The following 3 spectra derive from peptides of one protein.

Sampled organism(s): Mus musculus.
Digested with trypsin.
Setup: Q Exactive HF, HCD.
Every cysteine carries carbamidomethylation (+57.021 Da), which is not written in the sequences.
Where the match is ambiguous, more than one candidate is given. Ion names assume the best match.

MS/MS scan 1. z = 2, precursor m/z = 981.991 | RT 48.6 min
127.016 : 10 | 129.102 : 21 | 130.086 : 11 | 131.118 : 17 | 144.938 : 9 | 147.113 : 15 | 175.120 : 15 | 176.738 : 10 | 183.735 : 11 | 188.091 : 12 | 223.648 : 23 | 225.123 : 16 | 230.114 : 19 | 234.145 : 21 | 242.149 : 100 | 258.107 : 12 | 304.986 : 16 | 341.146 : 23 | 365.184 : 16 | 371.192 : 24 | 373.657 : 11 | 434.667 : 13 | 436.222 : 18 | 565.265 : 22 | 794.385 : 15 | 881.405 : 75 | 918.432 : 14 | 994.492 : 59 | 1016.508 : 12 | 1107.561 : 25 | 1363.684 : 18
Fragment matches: [(129.102, "y(1)-H2O"), (130.086, "y(1)-NH3"), (147.113, "y(1)"), (225.123, "b(2)-NH3"), (230.114, "internal TQ"), (234.145, "y(2)"), (242.149, "b(2)"), (258.107, "internal QE"), (365.184, "y(3)"), (371.192, "b(3)"), (436.222, "y(4)"), (565.265, "y(5)"), (794.385, "y(7)"), (881.405, "y(8)"), (994.492, "y(9)"), (1107.561, "y(10)"), (1363.684, "y(12)")]
Assignment: LQETQQQLLSTQEAMSK
Confidence: near certain, 99%

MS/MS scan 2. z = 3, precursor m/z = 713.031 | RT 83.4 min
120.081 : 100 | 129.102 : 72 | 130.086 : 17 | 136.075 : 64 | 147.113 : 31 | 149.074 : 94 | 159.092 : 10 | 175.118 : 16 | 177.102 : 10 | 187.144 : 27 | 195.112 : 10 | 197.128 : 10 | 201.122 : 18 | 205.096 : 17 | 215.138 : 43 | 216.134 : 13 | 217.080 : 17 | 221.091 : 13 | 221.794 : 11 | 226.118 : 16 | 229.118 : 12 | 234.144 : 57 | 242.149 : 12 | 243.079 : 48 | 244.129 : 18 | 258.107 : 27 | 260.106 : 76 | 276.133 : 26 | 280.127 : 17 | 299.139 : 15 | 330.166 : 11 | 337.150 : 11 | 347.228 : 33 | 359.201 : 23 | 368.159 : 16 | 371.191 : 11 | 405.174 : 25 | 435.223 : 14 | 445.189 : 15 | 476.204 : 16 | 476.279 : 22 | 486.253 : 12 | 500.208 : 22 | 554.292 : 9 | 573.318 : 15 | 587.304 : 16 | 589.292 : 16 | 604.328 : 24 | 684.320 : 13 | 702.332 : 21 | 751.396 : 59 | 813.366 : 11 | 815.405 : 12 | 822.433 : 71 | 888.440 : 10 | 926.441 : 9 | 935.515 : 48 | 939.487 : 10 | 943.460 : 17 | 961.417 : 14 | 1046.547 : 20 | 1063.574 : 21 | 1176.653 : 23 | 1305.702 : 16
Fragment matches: [(120.081, "F immonium"), (129.102, "y(1)-H2O"), (130.086, "y(1)-NH3"), (147.113, "y(1)"), (201.122, "internal IS"), (216.134, "y(2)-H2O"), (217.080, "internal TD"), (229.118, "internal DL"), (234.144, "y(2)"), (242.149, "internal LQ"), (243.079, "b(2)-NH3"), (244.129, "internal DK"), (258.107, "internal QE"), (260.106, "b(2)"), (276.133, "internal FQ"), (330.166, "internal TDL"), (347.228, "y(3)"), (371.191, "internal ELQ"), (405.174, "internal FQE"), (445.189, "internal TDLD"), (486.253, "internal LDKE"), (587.304, "y(5)-NH3"), (604.328, "y(5)"), (751.396, "y(6)"), (822.433, "y(7)"), (935.515, "y(8)"), (939.487, "y(16)(2+)"), (943.460, "b(16)-H2O(2+)"), (961.417, "b(8)"), (1046.547, "y(9)-NH3"), (1063.574, "y(9)"), (1176.653, "y(10)"), (1305.702, "y(11)")]
Assignment: MQTDLDKELQLAFQEISK
Confidence: near certain, 99%

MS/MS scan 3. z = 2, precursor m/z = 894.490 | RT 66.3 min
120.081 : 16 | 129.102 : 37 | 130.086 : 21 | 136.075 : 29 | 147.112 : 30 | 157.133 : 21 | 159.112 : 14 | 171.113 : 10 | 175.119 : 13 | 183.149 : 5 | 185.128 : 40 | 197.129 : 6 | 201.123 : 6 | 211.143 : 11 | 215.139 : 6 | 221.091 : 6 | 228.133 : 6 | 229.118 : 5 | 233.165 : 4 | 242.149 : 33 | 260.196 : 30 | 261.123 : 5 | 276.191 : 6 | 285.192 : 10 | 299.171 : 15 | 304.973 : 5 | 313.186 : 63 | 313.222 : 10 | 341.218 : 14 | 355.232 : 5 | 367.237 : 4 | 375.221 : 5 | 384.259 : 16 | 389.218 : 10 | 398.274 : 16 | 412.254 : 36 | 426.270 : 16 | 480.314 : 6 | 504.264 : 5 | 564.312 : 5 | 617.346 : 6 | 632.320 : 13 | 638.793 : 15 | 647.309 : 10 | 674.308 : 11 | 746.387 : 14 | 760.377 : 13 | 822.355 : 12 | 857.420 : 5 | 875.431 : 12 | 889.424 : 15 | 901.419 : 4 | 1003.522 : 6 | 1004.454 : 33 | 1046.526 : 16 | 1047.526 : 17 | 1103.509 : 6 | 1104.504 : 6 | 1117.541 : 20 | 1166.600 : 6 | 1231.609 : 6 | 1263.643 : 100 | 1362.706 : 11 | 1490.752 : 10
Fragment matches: [(129.102, "y(1)-H2O"), (130.086, "y(1)-NH3"), (136.075, "Y immonium"), (147.112, "y(1)"), (157.133, "a(2)"), (185.128, "b(2)"), (228.133, "internal GAV"), (242.149, "internal ALG"), (260.196, "y(2)"), (313.186, "internal ALGA"), (341.218, "internal LGAV"), (355.232, "b(4)"), (375.221, "y(3)"), (389.218, "internal PYK"), (398.274, "a(5)"), (426.270, "b(5)"), (504.264, "y(4)"), (617.346, "y(5)"), (632.320, "y(10)(2+)"), (746.387, "y(6)"), (760.377, "internal PYKEEI"), (857.420, "y(7)-H2O"), (875.431, "y(7)"), (1003.522, "y(8)"), (1166.600, "y(9)"), (1263.643, "y(10)"), (1362.706, "y(11)"), (1490.752, "y(13)")]
Assignment: IALGAVPYKEEIEDLK
Confidence: near certain, 99%

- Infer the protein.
  Centromere-associated protein E (Cenpe, Q6RT24).